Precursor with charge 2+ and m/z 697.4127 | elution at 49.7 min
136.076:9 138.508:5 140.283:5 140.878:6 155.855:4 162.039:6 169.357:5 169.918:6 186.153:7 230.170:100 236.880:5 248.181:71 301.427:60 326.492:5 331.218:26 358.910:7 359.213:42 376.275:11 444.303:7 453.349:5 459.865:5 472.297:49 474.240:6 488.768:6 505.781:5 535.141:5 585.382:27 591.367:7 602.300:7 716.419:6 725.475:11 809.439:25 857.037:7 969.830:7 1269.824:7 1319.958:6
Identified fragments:
| m/z | ion |
|---|---|
| 376.28 | y1 |
| 591.37 | y3 |
| 809.44 | y5 |
| 359.21 | b1 |
| 472.30 | b2 |
| 585.38 | b3 |
| 716.42 | b4 |
| 331.22 | a1 |
| 444.30 | a2 |
| 230.17 | tag ion |
Likeliest peptide: (+229.16)-ELIMSNTK(+229.16) - confident, 99%
Theoretical neutral mass: 1392.8052 Da; Matched intensity: 52%; Bonds covered: 6 of 7; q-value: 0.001; Measured neutral mass: 1392.811 Da

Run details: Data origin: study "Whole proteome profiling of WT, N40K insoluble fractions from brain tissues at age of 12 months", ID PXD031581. The sample under study is from Mus musculus. Sample details: run type: fraction series; material: hippocampus; time: 12 months of age; extract: RIPA-insoluble fraction (8 M urea, 2% SDS); tmt mix: wild type and N40K transgenic; fraction: 15. The protein sample was treated with trypsin for digestion. MS2 spectra: HCD, acquired on Q Exactive HF.